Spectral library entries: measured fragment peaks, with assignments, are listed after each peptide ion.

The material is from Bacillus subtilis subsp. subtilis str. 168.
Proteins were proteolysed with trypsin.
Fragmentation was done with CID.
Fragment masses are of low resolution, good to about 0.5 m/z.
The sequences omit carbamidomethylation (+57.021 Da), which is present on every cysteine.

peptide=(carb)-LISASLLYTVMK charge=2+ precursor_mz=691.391
```
241.94; 5.7%,
270.17; 8.4% <b2>,
278.24; 9.5% <y2>,
331.35; 13.2%,
339.18; 13.4%,
357.29; 11.1% <b3>,
371.29; 8.6%,
377.16; 12.1%,
410.35; 23.2% <b4-18>,
441.37; 8.0%,
442.33; 20.9%,
444.39; 16.4%,
460.41; 9.2%,
472.96; 5.4%,
478.33; 70.6% <y4>,
484.30; 14.5%,
489.27; 12.6%,
496.51; 5.5%,
497.34; 12.8% <b5-18>,
513.34; 5.3% <y9^2>,
515.37; 20.6% <b5>,
529.91; 13.2%,
541.39; 26.5%,
542.39; 6.6%,
558.38; 7.4%,
564.82; 7.8%,
573.52; 7.6%,
574.47; 10.0%,
584.59; 37.8%,
602.48; 10.0%,
604.45; 6.8% <y11-18^2>,
610.35; 50.0%,
613.49; 7.2% <y11^2>,
622.77; 11.1%,
623.42; 10.7% <y5-18>,
628.35; 16.5% <b6>,
630.46; 36.0%,
639.84; 11.2%,
641.34; 85.1% <y5>,
644.51; 6.1%,
653.67; 6.2%,
656.45; 16.7%,
657.29; 5.1%,
658.42; 5.6%,
661.20; 84.2%,
662.06; 5.3%,
662.94; 5.8%,
668.93; 7.8%,
670.05; 10.3%,
672.45; 49.8%,
673.48; 20.6%,
674.54; 8.7%,
676.02; 5.7%,
677.17; 9.2%,
682.39; 24.7% <precursor-18^2>,
704.38; 12.4%,
721.92; 12.7%,
729.50; 100.0%,
736.63; 6.5% <y6-18>,
740.85; 8.9%,
741.61; 64.7% <b7>,
748.59; 5.5%,
754.51; 70.6% <y6>,
765.01; 8.4%,
766.60; 5.5%,
768.26; 6.2%,
779.53; 6.8%,
785.41; 24.5%,
814.93; 22.0%,
815.62; 11.3%,
828.65; 40.9%,
829.64; 5.9%,
851.75; 7.4%,
854.41; 18.1%,
861.60; 5.8%,
867.62; 30.8% <y7>,
871.56; 36.1%,
902.59; 7.5%,
903.56; 6.3%,
904.53; 43.1% <b8>,
916.11; 36.5%,
927.90; 25.0%,
928.71; 9.7%,
945.45; 31.5%,
954.64; 59.8% <y8>,
957.72; 10.8%,
963.66; 14.5%,
967.41; 10.9%,
1005.80; 18.6% <b9>,
1014.71; 49.9%,
1025.56; 14.1% <y9>,
1058.56; 13.2%,
1086.62; 25.5% <b10-18>,
1094.91; 9.1%,
1104.63; 9.4% <b10>,
1112.74; 47.9% <y10>,
1115.41; 11.1%,
1225.85; 9.9% <y11>,
1235.91; 12.0% <b11>,
1244.63; 38.7%
```
Estimated confidence: strong

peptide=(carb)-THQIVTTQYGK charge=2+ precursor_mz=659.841
```
204.14; 1.2%,
216.14; 1.3%,
228.15; 2.3%,
229.18; 1.3%,
239.14; 5.9%,
240.17; 2.5%,
244.06; 4.6%,
257.25; 3.6%,
258.13; 5.8%,
260.20; 3.4%,
264.10; 1.2%,
266.16; 1.4%,
272.18; 2.0%,
275.22; 6.7%,
282.16; 2.5% <b2>,
287.04; 16.3%,
299.19; 1.7%,
357.17; 1.3%,
358.15; 3.6%,
367.18; 8.6% <y3>,
368.33; 1.6% <y3+i>,
372.22; 1.1%,
374.24; 6.4%,
382.18; 1.5%,
385.22; 2.5%,
386.17; 10.7%,
387.29; 1.1%,
393.26; 1.5%,
401.14; 6.7%,
405.14; 1.2%,
410.20; 11.2% <b3>,
411.28; 1.2% <b3+i>,
414.27; 2.1%,
443.42; 1.2%,
471.33; 2.6%,
478.25; 1.9%,
480.33; 2.2%,
488.34; 6.7%,
495.27; 4.4%,
496.35; 1.3%,
506.12; 2.3%,
514.35; 2.1%,
522.70; 1.1%,
523.34; 12.5% <b4>,
524.29; 2.7% <b4+i>,
538.16; 1.2%,
560.41; 5.2%,
570.31; 1.2%,
579.34; 5.1% <y5-17>,
586.32; 1.2%,
588.07; 30.4% <y10^2>,
589.03; 2.3%,
590.43; 1.1%,
593.13; 1.4%,
596.37; 7.3% <y5>,
597.41; 2.3% <y5+i>,
599.36; 4.8%,
600.43; 2.3%,
607.67; 1.2%,
612.16; 3.3%,
616.49; 5.4%,
617.39; 100.0%,
619.87; 1.4%,
622.34; 11.1% <b5>,
623.43; 2.4% <b5+i>,
624.51; 1.3%,
625.49; 1.4%,
628.15; 2.4%,
629.69; 8.6%,
630.35; 3.5%,
631.02; 1.1%,
636.16; 1.4%,
638.55; 74.8%,
639.39; 4.8%,
640.40; 1.1%,
642.33; 24.7%,
643.36; 75.5%,
644.04; 2.0%,
645.22; 2.9%,
646.15; 2.9%,
651.24; 26.4%,
651.89; 10.1%,
679.75; 1.1%,
697.39; 16.5% <y6>,
698.42; 5.2% <y6+i>,
705.49; 1.5%,
723.31; 1.5%,
788.47; 2.1%,
796.49; 26.9% <y7>,
797.50; 8.1% <y7+i>,
909.55; 19.8% <y8>,
910.56; 11.0% <y8+i>,
934.56; 1.8%,
953.47; 1.5%,
1020.66; 2.9% <y9-17>,
1021.74; 1.7% <y9-17+i>,
1037.65; 18.7% <y9>,
1038.65; 9.8% <y9+i>,
1115.51; 1.5%,
1116.74; 2.0%
```
Estimated confidence: strong

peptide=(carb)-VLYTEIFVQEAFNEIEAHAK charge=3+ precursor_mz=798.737
```
256.17; 4.2% <b2>,
419.20; 6.6% <b3>,
489.29; 1.7%,
495.13; 1.8%,
502.28; 2.8% <b4-18>,
507.37; 1.9%,
509.33; 1.6%,
520.27; 3.2% <b4>,
555.42; 2.5% <y5>,
620.32; 2.0%,
624.67; 1.7%,
629.89; 1.9%,
630.49; 2.2%,
631.45; 9.9% <b5-18>,
632.44; 1.9% <b5-18+i>,
649.31; 1.9%,
653.78; 1.6%,
659.86; 3.6%,
664.10; 2.3%,
668.22; 4.8%,
676.19; 1.9%,
684.96; 1.6%,
685.61; 4.2%,
693.81; 7.4% <y12^2>,
694.48; 3.0%,
699.45; 2.3%,
700.30; 1.8%,
702.15; 2.1%,
708.06; 10.9% <y18-18^3 or y18-17^3>,
713.07; 2.7%,
713.86; 7.4%,
717.48; 1.5%,
721.49; 3.6%,
728.68; 2.0%,
729.56; 2.0%,
733.39; 2.1%,
735.67; 5.5%,
743.63; 14.4% <y13^2>,
745.60; 19.7% <y19-18^3>,
751.69; 7.9%,
754.15; 3.6%,
761.26; 1.6%,
762.43; 9.3% <b6>,
763.69; 2.4%,
768.33; 2.1%,
770.55; 2.6%,
771.55; 2.9%,
775.49; 2.5%,
777.77; 4.7%,
778.81; 18.5%,
780.35; 4.3% <y7-17>,
781.51; 9.8%,
782.46; 3.3%,
784.05; 5.0%,
784.80; 27.7%,
786.93; 2.7%,
787.53; 7.2%,
808.31; 1.6%,
817.17; 36.3% <y14^2>,
826.76; 1.8%,
855.76; 2.2%,
864.57; 2.1%,
873.78; 35.6% <y15^2>,
874.53; 1.6%,
908.41; 1.8%,
909.37; 3.1% <b7>,
911.53; 2.2%,
922.47; 1.8%,
938.29; 44.5% <y16^2>,
939.14; 2.4%,
944.02; 1.7%,
974.13; 1.9%,
979.95; 5.2%,
982.81; 3.0%,
988.79; 100.0% <y17^2>,
989.68; 8.8%,
991.00; 2.2%,
1008.51; 2.5% <b8>,
1032.54; 2.2%,
1034.05; 1.6%,
1054.40; 2.3%,
1058.57; 3.1% <y9>,
1061.41; 20.8% <y18-18^2 or y18-17^2>,
1070.35; 97.7% <y18^2>,
1071.29; 2.5%,
1073.54; 1.7%,
1074.47; 3.5%,
1075.86; 3.7%,
1082.00; 2.1%,
1083.64; 1.6%,
1085.38; 1.7%,
1095.52; 3.7%,
1115.87; 2.1%,
1117.91; 21.7% <y19-18^2 or y19-17^2>,
1118.71; 2.0%,
1124.63; 4.1% <b19^2>,
1126.88; 67.9% <y19^2>,
1127.63; 2.4%,
1136.80; 1.6%,
1451.77; 1.6%
```
Estimated confidence: strong

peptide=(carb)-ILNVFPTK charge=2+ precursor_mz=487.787
```
147.12; 3.6% <y1>,
157.09; 13.1% <b1>,
169.11; 3.9%,
173.14; 3.8%,
212.22; 4.8%,
217.11; 5.3%,
225.27; 4.4%,
228.16; 11.3%,
229.21; 9.3%,
240.17; 4.0%,
245.15; 4.0%,
253.28; 3.7%,
260.26; 5.3%,
261.19; 3.7%,
270.24; 14.7% <b2>,
275.15; 5.1%,
277.13; 3.6%,
283.25; 8.2%,
284.16; 8.9%,
315.14; 17.5%,
327.21; 18.5% <y3-18>,
328.23; 6.6%,
341.13; 12.3%,
344.14; 4.4%,
345.20; 64.7% <y3>,
346.18; 5.5%,
353.40; 3.1%,
356.33; 6.6% <a3>,
364.39; 5.1%,
372.28; 7.8%,
375.11; 4.7%,
384.18; 60.0% <b3>,
386.20; 3.6%,
388.21; 4.3%,
398.99; 3.1%,
400.33; 3.7%,
404.35; 3.7%,
405.52; 3.5%,
409.83; 13.3% <y7^2>,
413.33; 3.7%,
415.30; 5.9%,
421.91; 7.3%,
424.03; 4.6%,
427.60; 7.3%,
428.26; 6.4%,
434.86; 9.7%,
435.75; 3.5%,
437.23; 4.9%,
438.20; 5.6%,
440.34; 8.4%,
441.28; 3.1%,
443.36; 6.5%,
444.29; 8.9%,
445.30; 3.0%,
452.10; 3.1%,
453.30; 3.3%,
454.25; 6.5%,
455.31; 27.6% <a4>,
456.93; 10.3%,
457.90; 12.4%,
459.31; 7.8%,
460.31; 3.9%,
461.88; 3.1%,
464.72; 7.5%,
466.21; 100.0%,
466.89; 17.3%,
469.26; 16.4%,
470.27; 37.5%,
471.32; 8.0%,
472.99; 7.1%,
474.36; 15.1%,
476.08; 12.5%,
476.97; 4.5%,
478.61; 24.9% <precursor-18^2>,
479.45; 33.2%,
492.36; 27.3% <y4>,
521.18; 7.2%,
534.65; 4.1%,
544.69; 3.1%,
562.76; 4.9%,
575.48; 3.4%,
578.41; 4.0%,
588.31; 3.1%,
591.43; 21.5% <y5>,
613.49; 7.3%,
630.29; 43.6% <b5>,
630.95; 3.1%,
644.96; 3.4%,
660.38; 4.1%,
680.63; 3.8%,
681.54; 3.9%,
688.31; 4.8%,
705.42; 72.5% <y6>,
706.03; 3.0%,
722.55; 13.7%,
785.66; 4.8%,
801.59; 12.0%,
818.53; 67.7% <y7>,
828.57; 9.2% <b7>,
829.64; 3.8% <b7+i>
```
Estimated confidence: strong